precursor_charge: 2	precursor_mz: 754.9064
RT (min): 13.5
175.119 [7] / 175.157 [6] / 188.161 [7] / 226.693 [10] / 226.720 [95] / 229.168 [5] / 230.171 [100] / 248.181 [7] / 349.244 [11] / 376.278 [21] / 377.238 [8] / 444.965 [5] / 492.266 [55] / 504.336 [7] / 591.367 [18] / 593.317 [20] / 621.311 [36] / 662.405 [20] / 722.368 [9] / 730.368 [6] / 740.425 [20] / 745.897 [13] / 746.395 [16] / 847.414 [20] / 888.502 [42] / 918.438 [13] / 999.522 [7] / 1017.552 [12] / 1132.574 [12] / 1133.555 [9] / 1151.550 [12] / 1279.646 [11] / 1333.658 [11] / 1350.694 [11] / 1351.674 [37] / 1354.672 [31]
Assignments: 376.28 -> y1 +K(+229.16), 504.34 -> y2 +Q, 591.37 -> y3 +S, 662.41 -> y4 +A, 888.50 -> y6 +PE, 1017.55 -> y7 +E, 1132.57 -> y8 +D, 377.24 -> b1 +(+229.16)-F, 492.27 -> b2 +D, 621.31 -> b3 +E, 847.41 -> b5 +PE, 918.44 -> b6 +A, 1133.56 -> b8 +SQ, 999.52 -> y7-H2O, 349.24 -> a1, 593.32 -> a3, 745.90 -> parent-H2O 2+, 746.40 -> parent-NH3 2+, 230.17 -> intact tag
Peptide: (+229.16)-FDEPEASQK(+229.16)
P(correct): 0.90
Mods: a TMT 6/10/11-plex tag on the N-terminus and a TMT 6/10/11-plex tag on K9
Molecular formula: C61[13C]8H107N13[15N]2O22
Theoretical neutral mass: 1507.7924 Da
Share of listed intensity explained: 60%
Bond coverage: 7 of 8
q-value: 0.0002
From protein: La protein 1 (LA1, Q93ZV7)
Species: Arabidopsis thaliana
Residues the ladder does not order: P4-E5

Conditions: The sample comes from Arabidopsis thaliana. Sample details: material: whole seedlings. Proteins were subjected to digestion with trypsin. The instrument in this experiment was Q Exactive; ions were fragmented by HCD.